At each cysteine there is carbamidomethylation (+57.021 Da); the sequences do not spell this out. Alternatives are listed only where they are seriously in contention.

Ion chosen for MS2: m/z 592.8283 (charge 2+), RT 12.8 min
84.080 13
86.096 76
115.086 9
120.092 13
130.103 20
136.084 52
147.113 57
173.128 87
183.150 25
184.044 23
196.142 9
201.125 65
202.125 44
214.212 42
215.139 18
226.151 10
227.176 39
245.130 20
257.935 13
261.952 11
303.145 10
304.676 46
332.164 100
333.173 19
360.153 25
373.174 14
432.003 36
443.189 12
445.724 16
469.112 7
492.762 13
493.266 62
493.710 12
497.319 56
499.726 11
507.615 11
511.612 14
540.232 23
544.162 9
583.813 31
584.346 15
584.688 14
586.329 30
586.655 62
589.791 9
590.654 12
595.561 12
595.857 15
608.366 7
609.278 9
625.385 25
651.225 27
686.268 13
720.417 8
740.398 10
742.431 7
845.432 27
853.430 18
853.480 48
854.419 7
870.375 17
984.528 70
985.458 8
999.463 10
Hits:
1. SIMLDQPKPR [0.99]
Modifications: none | Chemical formula: C51H89N15O15S | Calculated mass: 1183.6383 Da | Explained intensity: 39% | Backbone bonds with an ion: 5 of 9 | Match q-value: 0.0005 | From protein: Cilia and flagella associated protein 161 (CFAP161, F7ANL2) | Position in protein: 251-260 | Measured neutral mass: 1183.642 Da
Fragment assignments:
- 84.080: immonium K-NH3
- 86.096: immonium L/I
- 173.128: a2
- 201.125: b2
- 304.676: y5-NH3(2+)
- 332.164: b3
- 492.762: y8(2+)
- 497.319: y4
- 583.813: prec-H2O(2+)
- 625.385: y5
- 740.398: y6
- 853.480: y7
- 984.528: y8

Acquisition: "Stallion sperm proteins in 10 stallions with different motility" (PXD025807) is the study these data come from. The sample is from Equus caballus. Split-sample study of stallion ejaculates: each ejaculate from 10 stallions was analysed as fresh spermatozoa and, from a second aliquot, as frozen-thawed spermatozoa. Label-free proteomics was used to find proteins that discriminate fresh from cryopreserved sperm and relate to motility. Experimental condition: material: spermatozoa; method: reversed-phase UHPLC, positive ESI, Q-TOF, auto MS/MS, label-free. enzyme=trypsin. Fragmentation used: CID.